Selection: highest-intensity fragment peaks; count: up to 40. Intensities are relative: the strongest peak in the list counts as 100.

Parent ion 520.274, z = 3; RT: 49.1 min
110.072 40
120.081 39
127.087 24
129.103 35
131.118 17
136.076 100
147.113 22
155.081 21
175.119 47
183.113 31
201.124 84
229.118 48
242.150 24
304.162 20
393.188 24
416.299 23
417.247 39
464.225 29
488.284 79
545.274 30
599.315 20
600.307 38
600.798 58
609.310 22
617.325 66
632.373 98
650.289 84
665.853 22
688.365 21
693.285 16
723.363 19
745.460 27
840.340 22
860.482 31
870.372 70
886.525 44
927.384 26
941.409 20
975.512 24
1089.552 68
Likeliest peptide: LDLQNN(+0.98)DISELRK
Confidence: strong
PTMs: deamidation on N6
Elemental formula: C65H111N19O25
Theoretical neutral mass: 1557.7999 Da
Cleavages seen: 10 of 12
Source protein: Biglycan (BGN, P21810)
Protein's organism: Homo sapiens
Precursor neutral mass: 1557.800 Da
Fragment annotation: y1-18 at 129.103, y1 at 147.113, a2 at 201.124, b2 at 229.118, y3 at 416.299, y9^2 at 545.274, y10-18^2 at 600.307, y10-17^2 at 600.798, y10^2 at 609.310, y5 at 632.373, y11^2 at 665.853, y12^2 at 723.363, y6 at 745.460, y7 at 860.482, y8 at 975.512, y9 at 1089.552

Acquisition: The sample was prepared from Homo sapiens. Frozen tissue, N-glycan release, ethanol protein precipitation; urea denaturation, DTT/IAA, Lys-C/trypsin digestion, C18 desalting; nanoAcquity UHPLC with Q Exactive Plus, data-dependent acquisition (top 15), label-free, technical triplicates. The sample: material: lung tissue; clinical group: adjacent non-malignant lung tissue; method: nanoLC-MS/MS, Q Exactive Plus, data-dependent, label-free. Spectra were acquired by HCD fragmentation.